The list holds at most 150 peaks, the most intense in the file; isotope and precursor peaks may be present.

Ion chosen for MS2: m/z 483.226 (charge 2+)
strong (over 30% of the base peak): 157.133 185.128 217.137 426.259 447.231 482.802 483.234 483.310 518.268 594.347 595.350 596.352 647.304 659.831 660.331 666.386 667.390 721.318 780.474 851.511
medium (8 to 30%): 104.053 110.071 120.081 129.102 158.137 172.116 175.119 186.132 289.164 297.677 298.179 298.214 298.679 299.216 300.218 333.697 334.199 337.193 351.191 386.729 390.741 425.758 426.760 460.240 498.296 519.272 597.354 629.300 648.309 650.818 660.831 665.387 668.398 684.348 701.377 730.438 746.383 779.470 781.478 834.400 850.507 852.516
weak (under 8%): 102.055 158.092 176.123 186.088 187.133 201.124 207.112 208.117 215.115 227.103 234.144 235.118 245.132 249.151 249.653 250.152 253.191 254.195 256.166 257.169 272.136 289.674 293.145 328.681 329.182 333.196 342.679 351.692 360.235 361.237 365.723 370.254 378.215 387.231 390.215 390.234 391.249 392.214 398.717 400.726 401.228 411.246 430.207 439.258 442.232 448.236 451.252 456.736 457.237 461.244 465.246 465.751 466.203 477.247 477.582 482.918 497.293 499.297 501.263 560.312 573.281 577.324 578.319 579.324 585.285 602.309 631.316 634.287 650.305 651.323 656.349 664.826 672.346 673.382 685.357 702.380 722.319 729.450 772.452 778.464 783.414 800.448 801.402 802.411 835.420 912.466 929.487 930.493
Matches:
- MLSC[+71.0371]PESK | 0.40
Observed mass: 964.437 Da
Ions assigned:
| m/z | ion |
|---|---|
| 102.06 | imm E |
| 104.05 | imm M |
| 129.10 | y1-H2O+ |
| 217.14 | a2+ |
| 234.14 | y2+ |
| 245.13 | b2+ |
| 442.23 | y4-H2O+ |
| 460.24 | y4+ |
| 461.24 | y4+ iso1 |
| 634.29 | y5+ |
| 721.32 | y6+ |
| 722.32 | y6+ iso1 |
| 834.40 | y7+ |

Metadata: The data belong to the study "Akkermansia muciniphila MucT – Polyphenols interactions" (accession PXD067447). Species: Akkermansia muciniphila ATCC BAA-835. Sample conditions: strain: MucT (ATCC BAA-835); material: cells; medium: basal medium; treatment: vehicle control; time: 12 h. Cleaved with trypsin. Instrument used: Orbitrap Exploris 480. Fragmentation used: HCD.